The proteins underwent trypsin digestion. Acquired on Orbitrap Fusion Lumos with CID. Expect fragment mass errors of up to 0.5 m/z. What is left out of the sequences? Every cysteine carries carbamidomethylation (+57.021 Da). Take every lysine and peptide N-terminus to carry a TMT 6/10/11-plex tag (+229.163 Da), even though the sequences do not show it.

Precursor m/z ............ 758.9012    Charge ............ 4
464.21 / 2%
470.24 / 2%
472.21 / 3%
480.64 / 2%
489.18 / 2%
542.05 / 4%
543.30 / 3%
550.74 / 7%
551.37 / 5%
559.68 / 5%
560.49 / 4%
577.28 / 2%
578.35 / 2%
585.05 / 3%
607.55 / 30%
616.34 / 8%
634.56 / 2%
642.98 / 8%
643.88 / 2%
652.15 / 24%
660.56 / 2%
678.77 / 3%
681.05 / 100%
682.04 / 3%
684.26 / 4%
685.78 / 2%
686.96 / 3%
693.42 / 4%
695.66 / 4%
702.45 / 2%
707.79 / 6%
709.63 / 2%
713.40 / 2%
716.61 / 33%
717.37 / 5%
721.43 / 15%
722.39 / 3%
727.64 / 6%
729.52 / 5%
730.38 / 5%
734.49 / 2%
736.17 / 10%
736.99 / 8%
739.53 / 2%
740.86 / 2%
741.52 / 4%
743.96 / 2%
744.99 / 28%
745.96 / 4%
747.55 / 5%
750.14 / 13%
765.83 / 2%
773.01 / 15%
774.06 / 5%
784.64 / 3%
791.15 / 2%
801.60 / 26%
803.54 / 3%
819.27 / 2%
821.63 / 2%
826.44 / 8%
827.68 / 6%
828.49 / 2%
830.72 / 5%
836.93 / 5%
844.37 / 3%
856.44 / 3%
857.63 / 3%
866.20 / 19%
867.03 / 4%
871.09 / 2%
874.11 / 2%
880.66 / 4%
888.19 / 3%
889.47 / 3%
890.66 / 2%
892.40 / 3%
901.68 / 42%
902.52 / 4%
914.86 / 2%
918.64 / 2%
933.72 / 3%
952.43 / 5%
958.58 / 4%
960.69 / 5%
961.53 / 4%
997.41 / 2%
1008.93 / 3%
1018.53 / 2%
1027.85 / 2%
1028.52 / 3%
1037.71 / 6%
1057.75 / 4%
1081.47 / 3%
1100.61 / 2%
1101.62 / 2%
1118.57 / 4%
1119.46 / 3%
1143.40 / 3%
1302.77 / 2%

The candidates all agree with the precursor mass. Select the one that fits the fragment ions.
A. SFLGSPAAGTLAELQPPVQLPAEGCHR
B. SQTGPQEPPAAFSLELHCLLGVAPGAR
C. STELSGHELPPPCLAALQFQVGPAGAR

A: SFLGSPAAGTLAELQPPVQLPAEGCHR.

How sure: confident
Identified fragments: y3 472.21; b12^2+ 652.15; y12^2+ 681.05; b13^2+ 716.61; b5 721.43; b5 iso1 722.39; y6 729.52; y13-H2O^2+ 736.17; y13^2+ 744.99; b14^2+ 773.01; y14^2+ 801.60; y7 826.44; y15^2+ 866.20; b7 889.47; y16^2+ 901.68; b8 960.69; b8 iso1 961.53; b10 1118.57; b10 iso1 1119.46; b12 1302.77